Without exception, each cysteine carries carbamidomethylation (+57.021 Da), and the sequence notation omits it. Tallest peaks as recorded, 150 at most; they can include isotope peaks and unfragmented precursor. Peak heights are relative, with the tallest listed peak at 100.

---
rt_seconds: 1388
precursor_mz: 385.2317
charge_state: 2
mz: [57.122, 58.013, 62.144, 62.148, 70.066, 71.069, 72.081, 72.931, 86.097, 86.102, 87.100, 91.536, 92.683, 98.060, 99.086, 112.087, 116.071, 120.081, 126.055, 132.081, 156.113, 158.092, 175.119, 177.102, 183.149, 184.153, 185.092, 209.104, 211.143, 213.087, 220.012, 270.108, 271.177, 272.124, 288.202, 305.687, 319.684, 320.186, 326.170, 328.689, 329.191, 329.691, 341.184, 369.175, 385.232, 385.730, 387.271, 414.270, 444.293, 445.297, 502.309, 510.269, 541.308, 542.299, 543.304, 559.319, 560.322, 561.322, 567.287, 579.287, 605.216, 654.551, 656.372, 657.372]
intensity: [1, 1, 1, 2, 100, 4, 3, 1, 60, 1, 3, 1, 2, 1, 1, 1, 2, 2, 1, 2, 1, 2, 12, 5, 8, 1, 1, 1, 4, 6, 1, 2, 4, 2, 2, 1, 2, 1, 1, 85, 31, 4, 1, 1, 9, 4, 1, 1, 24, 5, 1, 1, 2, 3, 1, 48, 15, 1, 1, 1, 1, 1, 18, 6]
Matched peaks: imm. P 70.066; y6++ 328.689; imm. L/I 86.097; y5 559.319; y6++ iso1 329.191; y4 444.293; y6 656.372; y5 iso1 560.322; y1 175.119; precursor++ 385.232; a2 183.149; internal PN[Deamidated] 213.087; y6 iso1 657.372; y4 iso1 445.297; b2 211.143; precursor++ iso1 385.730; imm. P iso1 71.069; y2-NH3 271.177; y6++ iso2 329.691; imm. V 72.081; imm. L/I iso1 87.100; y2 288.202; internal PN[Deamidated]G 270.108; y1-NH3 158.092; internal N[Deamidated]GV 272.124; internal PN[Deamidated]GV 369.175; y3 387.271; y5 iso2 561.322; b3 326.170; internal PN[Deamidated]-CO 185.092; imm. R-NH3 112.087; a2 iso1 184.153
Candidate peptides:
  LPN[Deamidated]GVLR	very high
Precursor mass error: -0.7 ppm
Backbone bonds with an ion: 6 of 6
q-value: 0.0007
Observed mass: 768.449 Da
Stretches of unproven order: none

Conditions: The sample: method: data-dependent acquisition. The peptides result from digestion with trypsin. Fragmentation method: HCD.